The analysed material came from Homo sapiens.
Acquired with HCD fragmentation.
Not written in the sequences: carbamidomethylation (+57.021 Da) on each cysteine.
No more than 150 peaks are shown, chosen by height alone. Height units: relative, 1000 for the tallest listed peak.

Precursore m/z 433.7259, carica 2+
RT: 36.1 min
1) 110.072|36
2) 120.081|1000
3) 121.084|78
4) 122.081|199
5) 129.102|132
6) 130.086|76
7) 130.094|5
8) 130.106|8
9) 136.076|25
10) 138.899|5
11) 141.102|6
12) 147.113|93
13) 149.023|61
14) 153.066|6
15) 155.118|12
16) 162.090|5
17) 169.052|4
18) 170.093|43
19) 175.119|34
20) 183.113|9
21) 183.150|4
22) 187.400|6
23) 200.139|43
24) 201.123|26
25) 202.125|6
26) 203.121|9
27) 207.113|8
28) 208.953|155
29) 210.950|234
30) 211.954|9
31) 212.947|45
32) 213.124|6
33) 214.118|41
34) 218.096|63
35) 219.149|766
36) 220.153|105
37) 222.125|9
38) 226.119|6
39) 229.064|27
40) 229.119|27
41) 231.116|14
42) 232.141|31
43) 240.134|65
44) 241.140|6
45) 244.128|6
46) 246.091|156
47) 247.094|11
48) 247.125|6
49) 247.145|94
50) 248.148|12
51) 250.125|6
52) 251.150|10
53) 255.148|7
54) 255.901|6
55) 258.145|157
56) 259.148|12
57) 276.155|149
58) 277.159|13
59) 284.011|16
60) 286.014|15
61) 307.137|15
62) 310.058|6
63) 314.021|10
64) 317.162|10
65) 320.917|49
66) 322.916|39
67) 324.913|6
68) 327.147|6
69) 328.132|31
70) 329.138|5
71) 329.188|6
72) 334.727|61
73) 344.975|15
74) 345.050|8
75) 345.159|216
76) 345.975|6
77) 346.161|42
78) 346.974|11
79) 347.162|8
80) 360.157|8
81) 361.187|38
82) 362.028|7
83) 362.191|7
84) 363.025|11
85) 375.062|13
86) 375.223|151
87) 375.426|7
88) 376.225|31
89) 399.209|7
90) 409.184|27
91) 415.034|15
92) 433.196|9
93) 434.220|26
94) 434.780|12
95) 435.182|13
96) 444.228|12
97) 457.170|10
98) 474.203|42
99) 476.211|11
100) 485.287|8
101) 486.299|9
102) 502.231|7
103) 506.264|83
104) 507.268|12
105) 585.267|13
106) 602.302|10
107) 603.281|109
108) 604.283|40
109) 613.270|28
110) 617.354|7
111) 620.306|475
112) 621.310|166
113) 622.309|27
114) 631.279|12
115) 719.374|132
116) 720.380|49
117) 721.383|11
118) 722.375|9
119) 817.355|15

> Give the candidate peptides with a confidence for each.
- FVNMVEK (confidence 99%)

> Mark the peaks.
120.081 (Imm-F); 121.084 (Imm-F 13C); 129.102 (y1-H2O); 130.086 (y1-NH3); 130.106 (y1-H2O 13C); 147.113 (y1); 201.123 (int VE-CO); 202.125 (int VE-CO 13C); 203.121 (int MV-CO); 214.118 (int VN); 218.096 (int NM-CO); 219.149 (a2); 220.153 (a2 13C); 229.119 (int VE); 231.116 (int MV); 246.091 (int NM); 247.094 (int NM 13C); 247.145 (b2); 248.148 (b2 13C); 258.145 (y2-H2O); 259.148 (y2-H2O 13C); 276.155 (y2); 277.159 (y2 13C); 345.159 (int VNM); 346.161 (int VNM 13C); 347.162 (int VNM 13C2); 360.157 (int MVE); 361.187 (b3); 362.191 (b3 13C); 375.223 (y3); 376.225 (y3 13C); 444.228 (int VNMV); 474.203 (int NMVE); 506.264 (y4); 507.268 (y4 13C); 602.302 (y5-H2O); 603.281 (y5-NH3); 604.283 (y5-NH3 13C); 620.306 (y5); 621.310 (y5 13C); 622.309 (y5 13C2); 719.374 (y6); 720.380 (y6 13C); 721.383 (y6 13C2)

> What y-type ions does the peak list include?
y1, y2, y3, y4, y5 and y6.

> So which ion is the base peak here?
The identity of the m/z 120.081 peak is Imm-F: the immonium ion of phenylalanine.

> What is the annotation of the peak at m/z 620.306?
Peak at m/z 620.306, assigned y5: the last 5 residues (NMVEK), charge 1+.